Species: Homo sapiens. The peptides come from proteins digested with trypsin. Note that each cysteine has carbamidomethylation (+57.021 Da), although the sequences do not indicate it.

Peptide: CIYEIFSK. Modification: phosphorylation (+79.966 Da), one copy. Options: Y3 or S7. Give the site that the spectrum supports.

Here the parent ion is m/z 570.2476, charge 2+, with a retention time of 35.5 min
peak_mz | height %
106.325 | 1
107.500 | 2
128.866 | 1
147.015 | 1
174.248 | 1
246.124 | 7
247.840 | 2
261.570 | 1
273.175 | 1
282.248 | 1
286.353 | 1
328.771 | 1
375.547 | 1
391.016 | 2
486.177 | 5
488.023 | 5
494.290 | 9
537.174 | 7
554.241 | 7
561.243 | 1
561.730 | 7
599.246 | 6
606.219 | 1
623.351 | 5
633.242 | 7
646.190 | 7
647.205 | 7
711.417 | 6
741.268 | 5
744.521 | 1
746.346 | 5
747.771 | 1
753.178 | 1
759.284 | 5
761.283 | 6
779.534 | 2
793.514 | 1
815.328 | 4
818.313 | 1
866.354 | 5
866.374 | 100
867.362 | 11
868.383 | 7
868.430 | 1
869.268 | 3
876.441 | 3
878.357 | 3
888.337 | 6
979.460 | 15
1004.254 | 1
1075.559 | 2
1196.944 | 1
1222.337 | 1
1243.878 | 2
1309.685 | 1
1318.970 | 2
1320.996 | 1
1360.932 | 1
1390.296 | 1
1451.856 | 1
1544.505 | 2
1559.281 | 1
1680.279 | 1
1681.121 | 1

The ions y4 at 494.290, b4 at 646.190 and b5 at 759.284 fit Y3 and not S7. CIY(+79.97)EIFSK, modified at Y3.

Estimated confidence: confident, 99%
What each peak is:
m/z 246.124: a2
m/z 494.290: y4
m/z 561.243: p-H2O++
m/z 561.730: p-NH3++
m/z 623.351: y5
m/z 646.190: b4
m/z 741.268: b5-H2O
m/z 759.284: b5
m/z 866.374: y6
m/z 888.337: b6-H2O
m/z 979.460: y7